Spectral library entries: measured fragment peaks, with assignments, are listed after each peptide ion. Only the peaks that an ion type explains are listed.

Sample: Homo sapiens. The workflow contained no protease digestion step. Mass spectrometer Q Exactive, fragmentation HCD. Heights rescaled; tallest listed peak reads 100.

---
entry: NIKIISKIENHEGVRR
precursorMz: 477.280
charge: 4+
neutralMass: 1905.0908
Mz: [175.119,183.113,200.139,201.123,215.139,216.134,228.133,242.186,243.134,244.159,339.202,370.532,377.208,413.230,420.497,425.717,434.229,442.240,469.313,472.777,473.022,479.935,487.310,489.745,498.752,517.630,546.782,555.292,560.328,582.399,598.025,619.343,654.346,662.857,669.433,710.889,719.399,775.942]
intensity: [5.0,2.6,22.1,1.2,1.4,3.3,4.9,1.7,1.3,3.5,1.2,4.0,2.1,2.7,1.1,1.9,7.6,100.0,3.6,1.5,10.5,4.8,1.5,1.7,18.7,8.7,1.7,19.1,20.3,1.4,2.4,6.6,3.4,22.2,1.3,2.3,17.5,8.4]
annotation: ["y1","internal-IS-H2O","a2","internal-IS","internal-IE-CO","internal-SK","b2","internal-IK","internal-IE","y4++","b3-NH3","y9+++","y6++","y10+++","y14++++","y7-NH3++","y7++","y11+++","b4","p-H2O++++","p-NH3++++","y12+++","y4","y8-H2O++","y8++","y13+++","y9-NH3++","y9++","y14+++","b5","y15+++","y10++","y11-NH3++","y11++","b6","y12-NH3++","y12++","y13++"]
Certainty: firm

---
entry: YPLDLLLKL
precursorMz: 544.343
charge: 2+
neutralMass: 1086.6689
Mz: [132.101,136.075,183.149,199.181,201.123,211.144,227.175,229.118,233.128,242.186,243.171,260.196,261.123,326.170,340.260,342.202,373.281,374.208,439.254,453.806,454.300,455.285,462.809,486.363,489.233,535.833,552.338,574.323,599.448,602.318,665.422,696.463,714.475,800.493,827.558,828.487,924.610]
intensity: [10.2,100.0,20.9,1.7,2.1,11.5,3.9,5.5,24.5,17.3,6.2,39.5,17.9,31.2,1.5,24.2,11.6,3.0,24.0,2.5,3.7,17.7,62.4,5.4,6.8,1.9,30.8,5.0,7.9,5.9,21.6,3.6,23.3,4.8,29.0,2.7,21.8]
annotation: ["y1","imm(Y)","internal-PL-CO","internal-LL-CO","internal-LD-CO","internal-PL","internal-LL","internal-LD","a2","y2-H2O","y2-NH3","y2","b2","internal-PLD","internal-LLL","internal-LDL","y3","b3","internal-PLDL","y8-H2O++","y8-NH3++","internal-LDLL","y8++","y4","b4","p-NH3++","internal-PLDLL","a5","y5","b5","internal-PLDLLL","y6-H2O","y6","a7","y7","b7","y8"]
Certainty: firm

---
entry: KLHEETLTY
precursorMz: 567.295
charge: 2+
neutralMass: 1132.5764
Mz: [136.075,182.081,187.144,213.087,215.139,231.098,242.186,265.118,267.108,283.129,360.688,361.235,369.693,379.245,396.151,417.229,426.235,437.701,467.753,476.758,497.199,508.286,558.291,637.333,710.385,720.367,738.378,823.464,833.454,851.462,874.395,892.405,924.517,934.498,952.509,987.479]
intensity: [56.2,100.0,10.5,3.2,12.0,3.1,5.7,13.3,5.6,94.4,5.5,5.3,13.3,9.5,6.7,9.9,29.1,6.5,15.2,25.4,5.6,6.3,16.7,9.9,3.4,13.5,30.4,16.1,21.0,61.2,3.8,3.7,5.6,18.2,29.8,3.1]
annotation: ["imm(Y)","y1","internal-TL-CO","internal-ET-H2O","internal-TL","internal-ET","b2","y2-H2O","internal-HE","y2","b6-H2O++","b3-H2O","b6++","b3","internal-HEE","b7-H2O++","b7++","y7-H2O++","b8-H2O++","b8++","internal-HEET","b4","p-H2O++","b5","a6","b6-H2O","b6","a7","b7-H2O","b7","y7-H2O","y7","a8","b8-H2O","b8","y8-H2O"]
Certainty: firm

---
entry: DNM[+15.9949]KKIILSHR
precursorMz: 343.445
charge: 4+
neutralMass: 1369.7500
Mz: [156.592,175.119,200.109,230.077,256.651,312.177,313.194,327.445,327.698,338.940,369.733,381.199,381.234,399.210,419.251,419.581,430.238,512.294,625.378]
intensity: [15.8,50.7,10.6,7.6,21.6,39.8,20.3,11.4,9.3,10.3,8.6,13.5,9.3,100.0,6.8,8.3,8.9,65.4,20.3]
annotation: ["y2++","y1","y3++","b2","y4++","y2","y5++","p-CH4SO++++","p-CH4SO++++ iso1","p-H2O++++","y6++","y3-H2O","y9+++","y3","y10+++","y10+++ iso1","b7++","y4","y5"]
Certainty: firm